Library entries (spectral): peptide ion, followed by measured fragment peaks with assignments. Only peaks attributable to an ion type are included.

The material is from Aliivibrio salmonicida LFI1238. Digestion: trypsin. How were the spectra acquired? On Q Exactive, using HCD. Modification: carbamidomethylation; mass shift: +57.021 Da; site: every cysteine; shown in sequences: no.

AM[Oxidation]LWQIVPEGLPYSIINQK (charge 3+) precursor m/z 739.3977
159.091 27 imm W
219.080 35 b2
258.145 19 y2-NH3
284.124 100 int. PEG
332.164 35 b3
348.156 23 int. PYS
389.214 38 y3
397.208 29 int. PEGL
428.229 22 int. LWQ
481.769 24 y8++
502.299 29 y4
646.301 22 b5
702.414 42 y6
759.383 42 b6
858.452 24 b7
865.481 18 y7
962.530 96 y8
1358.734 26 y12
How sure: secure

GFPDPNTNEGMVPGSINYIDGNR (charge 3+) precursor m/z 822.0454
173.128 9 int. SI-CO
175.119 29 y1
177.102 12 a2
201.123 11 int. SI
212.103 11 int. PN
213.087 24 int. PD
224.103 26 int. PGS-H2O
242.113 31 int. PGS
244.093 11 int. NE
346.183 100 y3
391.195 9 int. INY
461.210 33 y4
469.240 13 int. PGSIN
574.295 48 y5
594.295 11 y11-H2O++
594.788 9 y11-NH3++
603.300 62 y11++
737.357 36 y6
851.400 56 y7
964.485 12 y8
1012.403 9 b10-NH3
1029.425 11 b10
1051.517 14 y9
1108.539 26 y10
1143.449 10 b11-NH3
1160.468 17 b11
1188.573 10 y11-NH3
1205.591 99 y11
1242.514 10 b12-NH3
1259.540 12 b12
How sure: secure

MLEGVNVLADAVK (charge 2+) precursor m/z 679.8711
102.055 4 imm E
104.053 30 imm M
129.102 13 y1-H2O
130.086 6 y1-NH3
147.113 12 y1
186.124 5 int. VN-CO
187.071 7 int. EG
214.118 5 int. VN
215.139 6 int. LE-CO
217.137 100 a2
243.134 7 int. LE
245.132 29 b2
246.181 4 y2
258.108 3 int. ADA
271.140 3 int. GVN
286.139 5 int. EGV
300.155 7 int. LEG
317.218 7 y3
374.174 4 b3
431.195 4 b4
432.245 7 y4
503.282 11 y5
616.366 15 y6
715.434 5 y7
829.477 14 y8
985.567 12 y10
1114.610 9 y11
How sure: secure

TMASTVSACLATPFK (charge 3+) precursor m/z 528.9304
120.081 51 imm F
129.102 22 y1-H2O
130.086 13 y1-NH3
133.043 40 imm C(cam)
147.113 28 y1
159.076 11 int. AS
159.113 20 int. VS-CO
187.108 12 int. VS
205.100 48 a2
217.133 22 int. PF-CO
233.095 32 b2
245.128 18 int. PF
276.134 24 a3
294.181 23 y2
304.132 16 b3
391.233 100 y3
492.282 32 y4
545.308 17 y5-H2O
563.319 35 y5
676.402 32 y6
836.433 25 y7
994.501 12 y9
How sure: secure